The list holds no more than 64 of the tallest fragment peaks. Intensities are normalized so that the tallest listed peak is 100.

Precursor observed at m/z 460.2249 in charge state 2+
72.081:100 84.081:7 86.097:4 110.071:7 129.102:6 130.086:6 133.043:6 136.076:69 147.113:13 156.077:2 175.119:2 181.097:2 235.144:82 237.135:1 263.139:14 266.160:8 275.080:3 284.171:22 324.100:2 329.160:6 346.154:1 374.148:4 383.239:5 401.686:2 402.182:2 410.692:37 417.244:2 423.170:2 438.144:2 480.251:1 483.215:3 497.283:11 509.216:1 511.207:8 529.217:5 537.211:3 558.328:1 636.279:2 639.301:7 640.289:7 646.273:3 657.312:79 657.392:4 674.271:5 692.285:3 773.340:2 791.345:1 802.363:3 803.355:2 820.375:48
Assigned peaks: y1 = 147.113, y2 = 284.171, y3 = 383.239, y4 = 497.283, y5 = 657.312, y5(2+) = 329.160, y6 = 820.375, y6(2+) = 410.692, b2 = 263.139, b3 = 423.170, b4 = 537.211, b5 = 636.279, b6 = 773.340, y1-H2O = 129.102, y1-NH3 = 130.086, y2-H2O = 266.160, y4-NH3 = 480.251, y5-NH3 = 640.289, y6-NH3 = 803.355, y6-NH3(2+) = 402.182, a2 = 235.144, a4 = 509.216, VH internal = 237.135, C[+57.0215]N internal = 275.080, YC[+57.0215] internal = 324.100, C[+57.0215]NV internal = 374.148, YC[+57.0215]N internal = 438.144, C[+57.0215]NVH internal = 511.207, immonium V = 72.081, immonium K-NH3 = 84.081, immonium H = 110.071, immonium C(cam) = 133.043, immonium Y = 136.076
Possible peptides:
1. VYC[+57.0215]NVHK (secure)
Mods: carbamidomethylation on C3; Elemental formula: C40H62N12O11S; Precursor mass error: -3.2 ppm; Matched intensity: 92%; From protein: Transcription intermediary factor 1-beta (TRIM28, Q13263); Residues: 207-213; Species: Homo sapiens

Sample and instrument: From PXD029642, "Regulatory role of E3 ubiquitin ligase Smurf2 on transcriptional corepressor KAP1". Origin (species): Homo sapiens. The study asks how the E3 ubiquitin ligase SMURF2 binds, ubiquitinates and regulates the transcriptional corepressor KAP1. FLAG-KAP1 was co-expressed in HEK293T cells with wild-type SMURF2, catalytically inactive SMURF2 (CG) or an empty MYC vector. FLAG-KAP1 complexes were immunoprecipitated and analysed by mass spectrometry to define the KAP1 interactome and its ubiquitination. Sample conditions: strain: HEK293T; material: cells; genotype: FLAG-KAP1 overexpression. The proteins were cleaved with trypsin. Instrument: Q Exactive; fragmentation: HCD.